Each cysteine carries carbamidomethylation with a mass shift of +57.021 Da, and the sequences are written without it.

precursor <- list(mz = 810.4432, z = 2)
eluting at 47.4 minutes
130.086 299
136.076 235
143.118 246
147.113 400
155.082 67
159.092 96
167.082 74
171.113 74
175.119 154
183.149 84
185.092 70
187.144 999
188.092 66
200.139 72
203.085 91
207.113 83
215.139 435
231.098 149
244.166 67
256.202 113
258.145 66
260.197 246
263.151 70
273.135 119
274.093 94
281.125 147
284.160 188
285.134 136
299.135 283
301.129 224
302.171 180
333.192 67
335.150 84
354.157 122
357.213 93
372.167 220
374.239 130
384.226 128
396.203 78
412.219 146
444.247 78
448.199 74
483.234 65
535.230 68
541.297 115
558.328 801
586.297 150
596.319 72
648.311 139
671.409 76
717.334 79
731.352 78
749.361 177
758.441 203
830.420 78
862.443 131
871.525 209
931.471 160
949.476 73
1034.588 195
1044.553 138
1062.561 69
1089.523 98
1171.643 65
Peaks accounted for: 147.113 y1 +K, 260.197 y2 +L, 374.239 y3 +N, 558.328 y5 +PS, 671.409 y6 +L, 758.441 y7 +S, 871.525 y8 +L, 1034.588 y9 +Y, 1171.643 y10 +H, 215.139 b2 +TI, 302.171 b3 +S, 586.297 b5 +FH, 749.361 b6 +Y, 862.443 b7 +L, 949.476 b8 +S, 1062.561 b9 +L, 130.086 y1-NH3, 357.213 y3-NH3, 444.247 y4-NH3, 541.297 y5-NH3, 284.160 b3-H2O, 731.352 b6-H2O, 931.471 b8-H2O, 1044.553 b9-H2O, 187.144 a2, 167.082 internal PS-H2O, 185.092 internal PS, 273.135 internal HY-CO, 281.125 internal PSN-H2O, 285.134 internal FH, 299.135 internal PSN, 301.129 internal HY, 354.157 internal SFH-H2O, 372.167 internal SFH, 412.219 internal LPSN, 448.199 internal FHY, 535.230 internal SFHY, 136.076 Y immonium
Potential peptides:
* TISFHYLSLPSNLK [99%]
Modified residues: none
Share of listed intensity explained: 75%
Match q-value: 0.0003
Species: Equus caballus
Residues whose order the peaks leave open: T1-I2, P10-S11

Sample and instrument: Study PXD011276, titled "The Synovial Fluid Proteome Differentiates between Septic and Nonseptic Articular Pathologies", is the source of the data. organism=Equus caballus. Digested with trypsin. The data come from Q Exactive.